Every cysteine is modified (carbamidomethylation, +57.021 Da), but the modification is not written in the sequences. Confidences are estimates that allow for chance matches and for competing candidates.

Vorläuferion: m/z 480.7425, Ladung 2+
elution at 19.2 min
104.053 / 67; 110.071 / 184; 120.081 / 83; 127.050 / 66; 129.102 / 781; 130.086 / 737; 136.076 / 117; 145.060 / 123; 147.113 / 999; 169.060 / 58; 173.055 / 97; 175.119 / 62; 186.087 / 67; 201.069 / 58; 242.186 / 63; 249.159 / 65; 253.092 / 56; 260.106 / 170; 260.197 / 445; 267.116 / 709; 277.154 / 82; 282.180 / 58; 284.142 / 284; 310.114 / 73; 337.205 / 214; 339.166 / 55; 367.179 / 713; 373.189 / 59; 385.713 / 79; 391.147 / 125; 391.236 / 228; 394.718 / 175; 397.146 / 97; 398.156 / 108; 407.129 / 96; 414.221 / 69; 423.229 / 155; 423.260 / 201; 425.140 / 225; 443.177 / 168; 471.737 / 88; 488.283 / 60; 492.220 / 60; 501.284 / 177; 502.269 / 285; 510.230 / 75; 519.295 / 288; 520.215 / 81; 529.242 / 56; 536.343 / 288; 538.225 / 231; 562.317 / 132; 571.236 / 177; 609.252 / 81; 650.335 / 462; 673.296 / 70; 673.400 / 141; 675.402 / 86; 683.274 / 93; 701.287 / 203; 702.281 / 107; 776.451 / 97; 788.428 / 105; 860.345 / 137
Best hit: DGN[Deamidated]HLYLK
P(correct): 99%
Alternatives: nothing close
Mods: deamidation on N3
Molecular formula: C43H65N11O14
Calculated monoisotopic mass: 959.4712 Da
Protein: Titin (TTN, Q8WZ42)
Species: Homo sapiens
Measured neutral mass: 959.470 Da
Fragment annotation:
110.07  immonium H
129.10  y1-H2O+
130.09  y1-NH3+
136.08  immonium Y
145.06  a2+
147.11  y1+
173.06  b2+
242.19  y2-H2O+
249.16  int(LY-CO)
253.09  int(N[Deamidated]H)
260.20  y2+
277.15  int(LY)
310.11  int(GN[Deamidated]H)
337.21  y5++
394.72  y6++
397.15  a4+
407.13  b4-H2O+
423.23  y7++
423.26  y3+
425.14  b4+
471.74  parent-H2O++
510.23  a5+
520.22  b5-H2O+
529.24  int(N[Deamidated]HLY)
536.34  y4+
538.23  b5+
673.30  a6+
673.40  y5+
683.27  b6-H2O+
701.29  b6+
788.43  y6+

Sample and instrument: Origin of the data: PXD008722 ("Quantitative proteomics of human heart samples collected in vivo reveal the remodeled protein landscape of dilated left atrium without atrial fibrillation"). Source organism: Homo sapiens. Conditions of this sample: material: right atrium biopsy; clinical group: mitral valve regurgitation; fraction: 4. Cleaved with trypsin. Spectra were acquired by HCD fragmentation; the instrument was Q Exactive.